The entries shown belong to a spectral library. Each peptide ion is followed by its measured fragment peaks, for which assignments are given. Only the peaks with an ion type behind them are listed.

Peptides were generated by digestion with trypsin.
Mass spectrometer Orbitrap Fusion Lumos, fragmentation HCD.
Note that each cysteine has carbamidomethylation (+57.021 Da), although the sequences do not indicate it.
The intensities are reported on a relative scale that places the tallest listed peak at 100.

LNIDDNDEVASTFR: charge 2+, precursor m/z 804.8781
120.081 4 F immonium
175.120 12 y1
189.088 4 internal ST
200.140 29 a2
201.124 7 internal ID-CO
211.109 21 b2-NH3
228.135 100 b2
229.119 7 internal ID
322.189 7 y2
341.220 6 b3
343.163 4 internal NID
423.237 11 y3
458.190 4 internal NIDD
510.269 23 y4
581.307 44 y5
680.376 24 y6
809.418 23 y7
924.445 18 y8
1038.489 21 y9
1153.515 24 y10
1251.524 4 y11-NH3
1268.543 45 y11
1381.628 17 y12
How sure: confident, 99%

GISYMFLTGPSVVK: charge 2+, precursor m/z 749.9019
104.053 19 M immonium
120.081 53 F immonium
129.103 42 y1-H2O
136.076 100 Y immonium
143.118 83 a2
147.113 28 y1
171.113 27 b2
223.108 39 internal SY-CO
240.135 28 b3-H2O
251.104 26 internal SY
258.146 29 b3
529.336 22 y5
586.358 62 y6
687.406 75 y7
800.490 52 y8
947.558 79 y9
1078.599 43 y10
How sure: confident, 99%

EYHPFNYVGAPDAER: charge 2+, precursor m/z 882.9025
110.072 69 H immonium
136.076 6 Y immonium
175.119 16 y1
235.120 14 internal HP
301.130 6 internal YH
359.173 6 internal PFN
375.200 28 y3
412.162 41 b3-H2O
430.173 100 b3
587.279 13 y5
668.320 6 y12++
668.822 8 y12++ isotope
715.337 28 y7
727.844 24 y13-H2O++
736.849 10 y13++
737.351 13 y13++ isotope
814.405 19 y8
873.897 15 prec-H2O++
874.397 20 prec-NH3++
977.470 15 y9
1091.510 16 y10
1238.577 13 y11
1335.629 91 y12
How sure: confident, 99%

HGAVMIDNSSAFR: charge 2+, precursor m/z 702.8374
110.072 100 H immonium
120.081 5 F immonium
167.093 10 a2
175.120 16 y1
195.088 76 b2
228.135 5 internal GAV
248.115 28 b3-H2O
266.126 44 b3
337.200 15 a4
365.195 37 b4
496.236 15 b5
609.320 7 b6
681.334 28 y6
693.836 16 prec-H2O++
724.347 5 b7
796.362 23 y7
909.445 25 y8
1040.486 38 y9
1139.554 21 y10
1210.592 18 y11
1267.614 28 y12
How sure: confident, 99%

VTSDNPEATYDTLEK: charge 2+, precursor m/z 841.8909
129.103 23 y1-H2O
130.087 7 y1-NH3
136.076 11 Y immonium
147.113 17 y1
173.129 34 a2
183.113 14 b2-H2O
201.124 28 b2
203.067 8 internal SD
227.103 13 internal PE
258.146 10 y2-H2O
270.146 15 b3-H2O
276.156 11 y2
298.141 10 internal PEA
304.115 7 internal TSD
317.110 15 internal SDN
403.184 12 b4
418.159 13 internal TSDN
490.289 18 y4
500.201 13 b5-NH3
517.227 17 b5
574.780 7 y10-H2O++
583.784 27 y10++
605.316 16 y5
768.379 24 y6
869.427 37 y7
940.464 34 y8
1069.508 19 y9
1148.548 7 y10-H2O
1166.559 100 y10
1280.599 11 y11
How sure: confident, 99%